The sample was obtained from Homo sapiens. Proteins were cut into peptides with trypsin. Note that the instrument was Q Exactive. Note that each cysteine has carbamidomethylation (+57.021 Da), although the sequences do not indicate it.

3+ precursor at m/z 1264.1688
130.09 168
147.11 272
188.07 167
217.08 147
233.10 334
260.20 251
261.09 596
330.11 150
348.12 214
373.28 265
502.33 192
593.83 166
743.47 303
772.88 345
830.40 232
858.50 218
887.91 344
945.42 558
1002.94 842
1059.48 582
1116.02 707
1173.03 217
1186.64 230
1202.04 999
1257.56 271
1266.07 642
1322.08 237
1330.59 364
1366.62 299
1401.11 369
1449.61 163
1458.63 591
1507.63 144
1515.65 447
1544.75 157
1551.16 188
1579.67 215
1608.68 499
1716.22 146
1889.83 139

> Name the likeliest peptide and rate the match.
MESEGGADDS[Phospho]AEEGDLLDDDDNEDRGDDQLELIK
Assignment confidence: secure, 99%
Competing matches: none

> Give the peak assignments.
mz,ion
1202.04,y21^2
1002.94,y17^2
1116.02,y19^2
261.09,b2
1458.63,y26-H3PO4^2
1059.48,y18^2
945.42,y16^2
1608.68,y30-H3PO4^2
1401.11,y25-H3PO4^2
772.88,y13^2
887.91,y15^2
233.10,a2
743.47,y6
1366.62,y24^2
147.11,y1
1257.56,y22-H2O^2
373.28,y3
260.20,y2
1322.08,y23-H2O^2
830.40,y14^2
1186.64,y10
858.50,y7
348.12,b3
502.33,y4
130.09,y1-NH3
593.83,y10^2
1544.75,y13
330.11,b3-H2O
217.08,int(ES)
1507.63,y26^2
1889.83,y16

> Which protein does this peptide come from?
Heterogeneous nuclear ribonucleoproteins C1/C2 (HNRNPC, P07910), residues 251 to 284.